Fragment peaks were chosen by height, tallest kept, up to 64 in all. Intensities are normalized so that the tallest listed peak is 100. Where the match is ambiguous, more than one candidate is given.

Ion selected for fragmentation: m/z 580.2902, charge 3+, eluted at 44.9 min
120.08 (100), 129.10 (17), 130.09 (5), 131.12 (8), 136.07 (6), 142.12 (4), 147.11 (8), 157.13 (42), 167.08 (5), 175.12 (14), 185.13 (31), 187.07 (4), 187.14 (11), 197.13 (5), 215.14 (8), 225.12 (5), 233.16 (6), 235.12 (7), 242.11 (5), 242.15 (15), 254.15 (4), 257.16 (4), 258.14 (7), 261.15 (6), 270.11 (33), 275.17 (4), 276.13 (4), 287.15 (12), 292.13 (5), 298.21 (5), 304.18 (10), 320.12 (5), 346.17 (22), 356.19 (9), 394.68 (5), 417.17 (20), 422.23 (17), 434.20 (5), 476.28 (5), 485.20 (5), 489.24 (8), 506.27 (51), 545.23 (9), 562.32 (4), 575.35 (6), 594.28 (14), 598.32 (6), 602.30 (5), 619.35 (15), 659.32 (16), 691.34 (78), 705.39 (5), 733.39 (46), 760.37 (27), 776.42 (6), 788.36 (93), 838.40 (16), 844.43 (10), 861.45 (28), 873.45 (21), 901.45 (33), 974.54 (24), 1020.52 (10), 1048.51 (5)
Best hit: FRPSGGGELFPD[+57.0215]FQK
ID confidence: 0.90
Mods: carbamidomethylation on D12
Theoretical neutral mass: 1737.8475 Da
Precursor error: +0.7 ppm
Share of listed intensity explained: 59%
Bonds covered: 10 of 14
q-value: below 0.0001
From protein: Uncharacterized protein (PTTT1_LOCUS39312, A0A8J9TIT4)
Residues: 154-168
Precursor neutral mass: 1737.849 Da
Stretches of unproven order: F1-R2, P3-G6
Identified fragments: 120.08 is F immonium, 129.10 is y1-H2O, 130.09 is y1-NH3, 147.11 is y1, 187.07 is internal-GE, 242.11 is internal-PSG, 257.16 is y2-H2O, 258.14 is y2-NH3, 270.11 is internal-PD[+57.0215], 275.17 is y2, 276.13 is internal-FQ, 287.15 is b2-NH3, 292.13 is internal-D[+57.0215]F-CO, 304.18 is b2, 320.12 is internal-D[+57.0215]F, 346.17 is y5++, 394.68 is b8++, 417.17 is internal-FPD[+57.0215], 422.23 is y3, 485.20 is internal-PSGGGE, 594.28 is y4, 602.30 is b6, 659.32 is b7, 691.34 is y5, 760.37 is a8, 788.36 is b8, 838.40 is y6, 873.45 is a9, 901.45 is b9, 1020.52 is a10, 1048.51 is b10

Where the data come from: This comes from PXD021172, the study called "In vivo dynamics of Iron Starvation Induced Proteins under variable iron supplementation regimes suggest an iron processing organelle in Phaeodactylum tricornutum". The sample derives from Phaeodactylum tricornutum. The study follows the in vivo localisation of fluorescently tagged iron starvation induced proteins in the diatom Phaeodactylum tricornutum under different iron sources and iron status. A global proteomic analysis compared iron-deficient cells with iron-deficient cells exposed to the siderophore-analogue gallium-desferrichrome (Ga(III)-DFCH) to identify cellular responses to siderophores. Protease for the digest: trypsin. Spectra were acquired on Q Exactive Plus.